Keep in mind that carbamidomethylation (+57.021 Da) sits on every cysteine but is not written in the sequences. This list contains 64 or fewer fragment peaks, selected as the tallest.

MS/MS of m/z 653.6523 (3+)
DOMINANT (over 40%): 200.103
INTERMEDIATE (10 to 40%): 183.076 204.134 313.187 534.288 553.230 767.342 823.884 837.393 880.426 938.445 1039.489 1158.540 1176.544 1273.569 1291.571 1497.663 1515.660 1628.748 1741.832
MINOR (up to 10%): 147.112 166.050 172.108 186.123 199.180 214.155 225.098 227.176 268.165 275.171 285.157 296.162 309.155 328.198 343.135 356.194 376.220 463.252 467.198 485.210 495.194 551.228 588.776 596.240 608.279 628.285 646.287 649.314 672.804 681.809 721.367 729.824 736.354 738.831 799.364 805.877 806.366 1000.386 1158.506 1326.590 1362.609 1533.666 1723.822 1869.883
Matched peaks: y(1) = 147.11, y(2) = 204.13, y(3) = 275.17, y(4) = 376.22, y(5) = 463.25, y(6) = 534.29, y(7) = 649.31, y(9) = 837.39, y(10) = 938.45, y(11) = 1039.49, y(12) = 1176.54, y(12)++ = 588.78, y(13) = 1291.57, y(13)++ = 646.29, y(14) = 1362.61, y(14)++ = 681.81, y(15)++ = 738.83, y(16) = 1533.67, y(16)++ = 767.34, y(17)++ = 823.88, y(18)++ = 880.43, b(2) = 200.10, b(3) = 313.19, y(2)-H2O = 186.12, y(12)-H2O = 1158.54, y(13)-H2O = 1273.57, y(14)-H2O++ = 672.80, y(15)-H2O++ = 729.82, y(16)-H2O = 1515.66, y(17)-H2O = 1628.75, y(18)-H2O = 1741.83, y(19)-H2O = 1869.88, b(2)-NH3 = 183.08, b(3)-NH3 = 296.16, a(2) = 172.11, int. IL-CO = 199.18, int. IL = 227.18, int. LGN = 285.16, int. LGNA = 356.19
Putative peptide: AQILGNAN[Deamidated]HTTTSDASTAGK (0.99)
Molecular formula: C79H131N25O33
Calculated mass: 1957.9341 Da
Precursor error: +0.5 ppm
Intensity explained: 84%
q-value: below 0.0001
Source protein: Uncharacterized protein (SMACR_00375, A0A8S8ZR88)
Species: Sordaria macrospora

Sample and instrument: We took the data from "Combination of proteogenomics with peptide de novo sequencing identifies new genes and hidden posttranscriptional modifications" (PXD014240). Sample species: Sordaria macrospora. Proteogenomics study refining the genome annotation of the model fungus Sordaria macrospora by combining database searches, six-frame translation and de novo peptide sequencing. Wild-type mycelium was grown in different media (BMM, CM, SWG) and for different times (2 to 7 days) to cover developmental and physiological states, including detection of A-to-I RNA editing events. Conditions of this sample: strain: R19027 (wild type); genotype: wild type; genome: PRJNA391581; material: mycelium; time: 7 days; medium: BMM liquid medium; method: trypsin digestion, pH 8. The peptides result from digestion with trypsin.